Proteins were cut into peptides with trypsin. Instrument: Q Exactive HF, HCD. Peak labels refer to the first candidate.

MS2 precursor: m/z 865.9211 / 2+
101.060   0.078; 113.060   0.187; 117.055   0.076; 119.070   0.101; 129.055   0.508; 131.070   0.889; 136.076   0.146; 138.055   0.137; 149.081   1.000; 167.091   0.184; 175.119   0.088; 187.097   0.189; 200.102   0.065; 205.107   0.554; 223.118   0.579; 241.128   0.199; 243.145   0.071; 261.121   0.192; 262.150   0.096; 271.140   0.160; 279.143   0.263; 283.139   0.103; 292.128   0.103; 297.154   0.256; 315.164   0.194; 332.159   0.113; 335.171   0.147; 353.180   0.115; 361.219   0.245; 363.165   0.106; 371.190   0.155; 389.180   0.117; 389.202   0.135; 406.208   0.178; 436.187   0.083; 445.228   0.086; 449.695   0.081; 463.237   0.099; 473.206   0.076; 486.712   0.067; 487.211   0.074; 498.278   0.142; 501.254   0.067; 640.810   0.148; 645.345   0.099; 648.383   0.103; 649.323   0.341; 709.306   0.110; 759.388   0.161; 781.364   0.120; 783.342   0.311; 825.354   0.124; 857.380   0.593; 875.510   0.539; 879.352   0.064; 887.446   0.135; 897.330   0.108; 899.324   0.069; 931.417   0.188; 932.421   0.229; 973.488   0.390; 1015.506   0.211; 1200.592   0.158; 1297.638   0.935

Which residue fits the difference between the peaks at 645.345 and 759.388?
The two peaks differ by 114.043; this matches asparagine (N), residue mass 114.043.

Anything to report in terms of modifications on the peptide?
No, there is none to report.

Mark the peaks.
y1 = 175.119, y3 = 361.219, y4 = 498.278, y5 = 645.345, y6 = 759.388, y7 = 887.446, y8 = 1015.506, y10 = 1200.592, y11 = 1297.638, y11 2+ = 649.323, b4 = 271.140, y11-NH3 2+ = 640.810, a4 = 243.145, internal-AAG = 200.102, internal-PGQ = 283.139, internal-AGY = 292.128, internal-AAGY = 363.165, internal-AGYP = 389.180, imm(Y) = 136.076

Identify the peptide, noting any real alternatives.
AAAGYPGQQQNFHSVR - confident, 99%

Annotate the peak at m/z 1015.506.
Peak at m/z 1015.506, assigned y8: the last 8 residues (QQNFHSVR), charge 1+.

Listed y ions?
y1, y3, y4, y5, y6, y7, y8, y10 and y11.